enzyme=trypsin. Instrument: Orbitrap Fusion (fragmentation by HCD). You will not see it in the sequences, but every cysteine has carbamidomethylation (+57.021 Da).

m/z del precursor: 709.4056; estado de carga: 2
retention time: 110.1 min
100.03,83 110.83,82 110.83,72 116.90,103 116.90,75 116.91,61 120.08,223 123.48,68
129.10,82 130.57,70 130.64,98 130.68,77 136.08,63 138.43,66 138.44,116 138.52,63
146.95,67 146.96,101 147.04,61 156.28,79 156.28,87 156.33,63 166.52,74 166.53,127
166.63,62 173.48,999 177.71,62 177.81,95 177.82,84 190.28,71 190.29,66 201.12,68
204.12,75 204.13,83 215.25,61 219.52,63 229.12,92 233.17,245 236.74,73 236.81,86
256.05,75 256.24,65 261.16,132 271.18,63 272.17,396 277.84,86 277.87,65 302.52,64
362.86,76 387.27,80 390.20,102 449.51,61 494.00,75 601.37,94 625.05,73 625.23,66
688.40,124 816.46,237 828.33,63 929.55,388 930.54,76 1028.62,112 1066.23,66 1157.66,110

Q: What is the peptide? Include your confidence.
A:
1. FLEVLQSVDLVR - 99%

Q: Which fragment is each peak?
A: 120.08: immonium F, 233.17: a2, 261.16: b2, 387.27: y3, 390.20: b3, 601.37: y5, 688.40: y6, 816.46: y7, 929.55: y8, 1028.62: y9, 1157.66: y10

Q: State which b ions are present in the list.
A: b2 and b3.

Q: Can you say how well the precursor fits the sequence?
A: The deviation from the calculated m/z of 709.4061 is -0.7 ppm.

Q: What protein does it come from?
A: Ech hydrogenase, subunit EchE, putative (DVU_0430, Q72EY8), residues 257 to 268.

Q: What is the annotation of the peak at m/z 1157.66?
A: m/z 1157.66 represents y10, namely the last 10 residues (EVLQSVDLVR), charge 1+.